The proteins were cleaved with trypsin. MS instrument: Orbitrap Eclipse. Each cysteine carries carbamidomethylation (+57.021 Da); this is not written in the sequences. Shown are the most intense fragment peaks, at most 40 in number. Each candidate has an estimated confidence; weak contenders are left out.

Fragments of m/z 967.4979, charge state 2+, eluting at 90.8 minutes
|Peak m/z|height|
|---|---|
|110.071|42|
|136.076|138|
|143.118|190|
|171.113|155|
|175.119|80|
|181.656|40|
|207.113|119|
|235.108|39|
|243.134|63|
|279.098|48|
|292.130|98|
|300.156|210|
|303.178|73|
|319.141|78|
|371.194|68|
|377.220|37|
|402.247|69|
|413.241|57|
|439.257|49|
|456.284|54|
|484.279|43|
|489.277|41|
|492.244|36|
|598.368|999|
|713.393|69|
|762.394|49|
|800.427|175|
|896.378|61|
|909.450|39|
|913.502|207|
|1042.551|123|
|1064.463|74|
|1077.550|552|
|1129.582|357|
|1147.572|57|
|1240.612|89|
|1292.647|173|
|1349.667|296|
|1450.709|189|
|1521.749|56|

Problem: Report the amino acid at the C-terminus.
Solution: Arginine, symbol R.

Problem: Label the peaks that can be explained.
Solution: y1 175.119; y2 303.178; y3 402.247; y5 598.368; y6 713.393; y7 800.427; y8 913.502; y9 1042.551; y10 1129.582; y11 1292.647; y12 1349.667; y13 1450.709; y14 1521.749; b2 171.113; b3 300.156; b4 413.241; b5 484.279; a2 143.118; a5 456.284; int. IE 243.134; imm. Y 136.076

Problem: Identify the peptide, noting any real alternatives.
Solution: GIELATGYSELSDPVVQR
ID confidence: firm
Looks chimeric with: YDADDDYPAFCIAAATR [z=2] - b2 279.098; y5 489.277; y7 762.394; y10 1077.550; y11 1240.612